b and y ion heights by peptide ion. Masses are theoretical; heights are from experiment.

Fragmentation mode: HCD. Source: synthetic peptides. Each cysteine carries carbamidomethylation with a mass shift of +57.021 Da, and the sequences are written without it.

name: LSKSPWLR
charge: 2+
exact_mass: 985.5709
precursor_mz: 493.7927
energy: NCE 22
mass_to_charge: [175.119,201.123,288.203,329.218,393.735,416.250,437.251,474.282,571.335,658.367,699.382,786.462,812.466,873.494]
rel_int: [70,129,24,227,961,328,704,12,811,999,11,291,39,151]
assignment: ["y1","b2","y2","b3","y6(2+)","b4","y7(2+)","y3","y4","y5","b6","y6","b7","y7"]

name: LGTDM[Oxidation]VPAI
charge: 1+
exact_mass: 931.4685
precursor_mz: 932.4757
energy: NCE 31
mass_to_charge: [203.139,272.160,300.192,387.187,399.260,534.223,633.291,801.381]
rel_int: [95,117,999,265,264,839,890,159]
assignment: ["y2","b3","y3","b4","y4","b5","b6","b8"]

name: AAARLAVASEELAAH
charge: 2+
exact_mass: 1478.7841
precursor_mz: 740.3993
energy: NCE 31
mass_to_charge: [143.081,156.077,214.119,227.114,298.151,370.220,411.235,470.764,535.285,540.278,554.341,591.828,627.346,653.409,662.865,669.320,724.446,756.352,811.478,827.389,926.458,940.521,997.495,1069.564,1110.579,1182.648,1253.685,1324.722]
rel_int: [12,999,4,400,159,28,53,26,130,28,30,47,25,67,9,8,65,23,22,24,12,72,8,214,9,82,175,356]
assignment: ["b2","y1","b3","y2","y3","b4","y4","b10(2+)","b11(2+)","y5","b6","b12(2+)","b13(2+)","b7","b14(2+)","y6","b8","y7","b9","y8","y9","b10","y10","b11","y11","b12","b13","b14"]

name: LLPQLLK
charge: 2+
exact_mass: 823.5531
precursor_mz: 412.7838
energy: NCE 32
mass_to_charge: [147.113,227.175,251.173,260.197,299.700,356.242,373.281,452.287,501.340,565.371,598.392,711.476]
rel_int: [122,181,2,74,382,8,247,208,96,7,999,29]
assignment: ["y1","b2","y4(2+)","y2","y5(2+)","y6(2+)","y3","b4","y4","b5","y5","y6"]

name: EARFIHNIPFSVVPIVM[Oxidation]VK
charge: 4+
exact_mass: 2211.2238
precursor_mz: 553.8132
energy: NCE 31
mass_to_charge: [147.113,246.181,303.188,351.715,357.188,360.198,377.703,393.217,401.249,434.725,438.231,491.267,492.285,504.257,539.793,574.323,605.369,613.327,617.341,619.355,656.844,702.422,706.378,754.399,755.912,801.490,868.442,981.526]
rel_int: [19,29,2,688,3,21,44,71,27,402,19,580,319,8,85,13,133,226,47,3,277,999,92,49,26,29,59,500]
assignment: ["y1","y2","y5(2+)","y6(2+)","b3","b9(3+)","b6(2+)","y3","y7(2+)","b7(2+)","b11(3+)","b8(2+)","y4","b4","b9(2+)","b15(3+)","y5","b10(2+)","b5","y16(3+)","b11(2+)","y6","b12(2+)","b6","b13(2+)","y7","b7","b8"]

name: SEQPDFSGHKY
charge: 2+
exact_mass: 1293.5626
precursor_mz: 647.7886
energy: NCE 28
mass_to_charge: [182.081,217.082,310.176,345.140,369.682,427.196,442.193,447.235,475.722,504.257,539.751,591.289,604.273,704.289,738.357,791.321,853.384,950.437,985.401,1078.495]
rel_int: [24,251,53,191,7,4,6,21,93,33,57,54,13,9,77,4,49,999,21,40]
assignment: ["y1","b2","y2","b3","y6(2+)","y7(2+)","b4","y3","y8(2+)","y4","y9(2+)","y5","y10(2+)","b6","y6","b7","y7","y8","b9","y9"]

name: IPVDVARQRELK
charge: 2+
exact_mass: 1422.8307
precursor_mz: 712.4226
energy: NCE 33
mass_to_charge: [147.113,211.144,260.197,425.239,500.307,518.307,557.820,582.828,639.370,655.881]
rel_int: [223,155,82,80,999,168,63,275,295,432]
assignment: ["y1","b2","y2","b4","y8(2+)","b9(2+)","y9(2+)","b10(2+)","b11(2+)","y11(2+)"]